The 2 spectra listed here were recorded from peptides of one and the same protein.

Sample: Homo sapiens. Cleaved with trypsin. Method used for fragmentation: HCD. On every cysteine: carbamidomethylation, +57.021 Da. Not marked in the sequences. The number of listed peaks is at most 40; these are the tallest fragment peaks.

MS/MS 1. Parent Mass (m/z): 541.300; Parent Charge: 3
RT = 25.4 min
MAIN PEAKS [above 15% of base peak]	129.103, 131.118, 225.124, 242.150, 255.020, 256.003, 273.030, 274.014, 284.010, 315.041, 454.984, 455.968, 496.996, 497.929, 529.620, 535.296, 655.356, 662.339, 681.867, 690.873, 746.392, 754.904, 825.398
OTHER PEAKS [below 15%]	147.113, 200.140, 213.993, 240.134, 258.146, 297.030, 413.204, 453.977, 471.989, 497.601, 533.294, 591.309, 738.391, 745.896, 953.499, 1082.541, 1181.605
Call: LQAKVEKYEEKEK [very high]
Fragment annotation: 147.11 y(1); 533.29 y(4); 662.34 y(5); 825.40 y(6); 413.20 y(6)++; 953.50 y(7); 1082.54 y(8); 1181.61 y(9); 591.31 y(9)++; 655.36 y(10)++; 690.87 y(11)++; 754.90 y(12)++; 242.15 b(2); 738.39 b(12)++; 129.10 y(1)-H2O; 258.15 y(2)-H2O; 681.87 y(11)-H2O++; 745.90 y(12)-H2O++; 746.39 y(12)-NH3++; 225.12 b(2)-NH3; 535.30 prec-H2O+++; 200.14 int(AK)

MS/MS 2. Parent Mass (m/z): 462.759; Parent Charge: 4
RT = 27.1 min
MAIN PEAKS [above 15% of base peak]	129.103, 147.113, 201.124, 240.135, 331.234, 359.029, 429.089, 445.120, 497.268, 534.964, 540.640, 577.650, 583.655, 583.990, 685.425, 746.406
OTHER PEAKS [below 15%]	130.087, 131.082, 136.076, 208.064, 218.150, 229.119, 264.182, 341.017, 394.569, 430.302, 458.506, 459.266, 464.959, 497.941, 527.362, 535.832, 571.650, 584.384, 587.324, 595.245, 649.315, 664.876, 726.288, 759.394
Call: VEKYEEKEKTGPVLAK [very high]
Fragment annotation: 147.11 y(1); 218.15 y(2); 331.23 y(3); 430.30 y(4); 527.36 y(5); 264.18 y(5)++; 685.43 y(7); 535.83 y(10)++; 664.88 y(12)++; 746.41 y(13)++; 497.94 y(13)+++; 540.64 y(14)+++; 583.66 y(15)+++; 229.12 b(2); 649.32 b(5); 759.39 b(13)++; 129.10 y(1)-H2O; 130.09 y(1)-NH3; 201.12 a(2); 458.51 prec-NH3++++; 136.08 imm. Y; 583.99 y(15)+++ M+1

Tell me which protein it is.
Bridging integrator 3 (BIN3, Q9NQY0).

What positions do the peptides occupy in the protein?
LQAKVEKYEEKEK (138-150), VEKYEEKEKTGPVLAK (142-157).

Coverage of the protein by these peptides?
8%, that is 20 of 253 residues.